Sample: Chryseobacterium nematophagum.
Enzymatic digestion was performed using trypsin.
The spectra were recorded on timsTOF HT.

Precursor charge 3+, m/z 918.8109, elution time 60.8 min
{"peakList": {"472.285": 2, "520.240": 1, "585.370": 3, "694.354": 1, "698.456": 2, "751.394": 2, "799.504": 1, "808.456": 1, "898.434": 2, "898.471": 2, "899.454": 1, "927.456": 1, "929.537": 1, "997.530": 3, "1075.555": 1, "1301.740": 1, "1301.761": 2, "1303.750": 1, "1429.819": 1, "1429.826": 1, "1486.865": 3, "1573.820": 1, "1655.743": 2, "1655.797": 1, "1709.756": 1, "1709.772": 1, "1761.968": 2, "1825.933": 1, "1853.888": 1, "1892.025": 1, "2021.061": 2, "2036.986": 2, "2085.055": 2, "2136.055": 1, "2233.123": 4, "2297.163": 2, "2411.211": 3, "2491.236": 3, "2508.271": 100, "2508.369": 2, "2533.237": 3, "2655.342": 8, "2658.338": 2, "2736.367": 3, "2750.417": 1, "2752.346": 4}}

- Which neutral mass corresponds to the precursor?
  It comes to 2753.411 Da, via (m/z − 1.00728) × 3.

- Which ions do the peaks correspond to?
  472.285 y4 | 585.370 y5 +L | 698.456 y6 +L | 799.504 y7 +T | 1301.740 y11 | 1429.826 y12 +K | 1486.865 y13 +G | 808.456 y14^2 +E | 1892.025 y16 +EF | 2021.061 y17 +E | 1075.555 y18^2 +E | 2297.163 y19 +F | 2411.211 y20 +N | 2508.271 y21 +P | 2655.342 y22 +F | 2491.236 y21-NH3

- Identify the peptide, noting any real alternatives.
  #1 VFPNFEEEFEGKPLYETLLVPTR (99%)

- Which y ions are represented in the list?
  y4, y5, y6, y7, y11, y12, y13, y14, y16, y17, y18, y19, y20, y21 and y22.

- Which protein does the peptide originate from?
  Phosphoribosylformylglycinamidine cyclo-ligase (purM, A0A3M7THI9), residues 195 to 217.

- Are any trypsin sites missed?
  It has none.